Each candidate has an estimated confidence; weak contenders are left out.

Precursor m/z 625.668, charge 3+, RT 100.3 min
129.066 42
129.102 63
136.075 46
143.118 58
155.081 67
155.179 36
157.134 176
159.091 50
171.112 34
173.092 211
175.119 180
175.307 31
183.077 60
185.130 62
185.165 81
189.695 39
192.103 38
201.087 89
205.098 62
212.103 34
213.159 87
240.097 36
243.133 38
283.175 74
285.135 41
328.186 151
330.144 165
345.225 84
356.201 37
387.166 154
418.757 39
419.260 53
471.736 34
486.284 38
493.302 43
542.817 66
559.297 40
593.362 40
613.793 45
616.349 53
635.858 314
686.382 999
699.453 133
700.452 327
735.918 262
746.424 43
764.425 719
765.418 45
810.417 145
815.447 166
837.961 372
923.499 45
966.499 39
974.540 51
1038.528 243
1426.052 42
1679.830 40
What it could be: {"EAFGVTWLRPMLEIGR": "very strong, 99%"}
Modifications: none
Molecular formula: C86H135N23O22S
Calculated mass: 1873.9873 Da
Matched intensity: 60%
Cleavages seen: 9 of 15
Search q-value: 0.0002
Protein: tRNA(Ile)-lysidine synthase (tilS, A1AZV7)
Organism: Paracoccus denitrificans
Observed mass: 1873.982 Da
Order not shown by the fragments: E1-A2, L8-R9, P10-E13, I14-G15
Fragment assignments:
mz,ion
143.118,int. IG-CO
159.091,immonium W
171.112,int. IG
173.092,a2
175.119,y1
183.077,b2-H2O
201.087,b2
205.098,int. FG
243.133,int. LE
330.144,b3-H2O
345.225,y3
387.166,b4-H2O
542.817,y9++
635.858,y10++
686.382,y11++
735.918,y12++
764.425,y13++
815.447,y7
837.961,y14++

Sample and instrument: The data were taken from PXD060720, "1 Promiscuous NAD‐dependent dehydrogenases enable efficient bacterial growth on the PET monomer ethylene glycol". The sample originates from Paracoccus denitrificans SD1. Cell pellets lysed in detergent with heat and sonication, reduced (TCEP), alkylated (iodoacetamide), SP3 cleanup and tryptic digest, C18 desalting; nanoLC C18 reversed-phase, Orbitrap, data-independent acquisition. Sample conditions: material: cells. Proteolysis was carried out with trypsin. Mass spectrometer: Orbitrap Exploris 480. Fragmentation method: HCD.